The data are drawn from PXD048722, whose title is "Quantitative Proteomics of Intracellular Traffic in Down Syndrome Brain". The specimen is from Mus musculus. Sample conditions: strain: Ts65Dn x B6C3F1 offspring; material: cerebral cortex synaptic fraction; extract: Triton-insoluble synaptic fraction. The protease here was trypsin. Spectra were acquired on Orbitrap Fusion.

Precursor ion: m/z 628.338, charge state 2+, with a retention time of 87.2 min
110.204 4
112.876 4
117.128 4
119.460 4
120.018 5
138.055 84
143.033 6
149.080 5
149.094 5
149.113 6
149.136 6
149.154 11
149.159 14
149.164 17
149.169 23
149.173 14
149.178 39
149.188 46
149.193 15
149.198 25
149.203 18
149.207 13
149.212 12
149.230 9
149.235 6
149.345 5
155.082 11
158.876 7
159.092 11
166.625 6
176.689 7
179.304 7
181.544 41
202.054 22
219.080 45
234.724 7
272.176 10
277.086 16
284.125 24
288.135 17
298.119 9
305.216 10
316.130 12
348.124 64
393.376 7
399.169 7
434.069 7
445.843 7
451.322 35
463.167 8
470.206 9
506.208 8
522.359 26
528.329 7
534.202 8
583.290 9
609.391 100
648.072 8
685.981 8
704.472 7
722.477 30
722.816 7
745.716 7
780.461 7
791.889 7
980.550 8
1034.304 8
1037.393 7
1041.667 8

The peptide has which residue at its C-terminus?
K = lysine.

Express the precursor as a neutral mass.
A neutral mass of 1254.661 Da follows from (m/z − 1.00728) × 2.

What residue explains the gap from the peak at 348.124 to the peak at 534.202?
Delta = 186.078; match: tryptophan (W) (residue mass 186.079).

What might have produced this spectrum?
AM[+15.9949]EWISAK[+304.2071]
Certainty: 99%

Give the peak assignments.
609.391 [y(3)] | 348.124 [b(3)] | 219.080 [b(2)] | 451.322 [y(1)] | 722.477 [y(4)] | 522.359 [y(2)] | 284.125 [b(3)-CH4SO] | 159.092 [imm W] | 155.082 [b(2)-CH4SO] | 305.216 [cleaved tag] | 470.206 [b(4)-CH4SO] | 583.290 [b(5)-CH4SO] | 463.167 [int(M[+15.9949]EW)] | 534.202 [b(4)] | 506.208 [a(4)] | 704.472 [y(4)-H2O]

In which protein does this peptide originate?
ATP-dependent 6-phosphofructokinase, platelet type (Pfkp, Q9WUA3), residues 692 to 699.

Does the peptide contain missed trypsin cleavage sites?
No site was missed.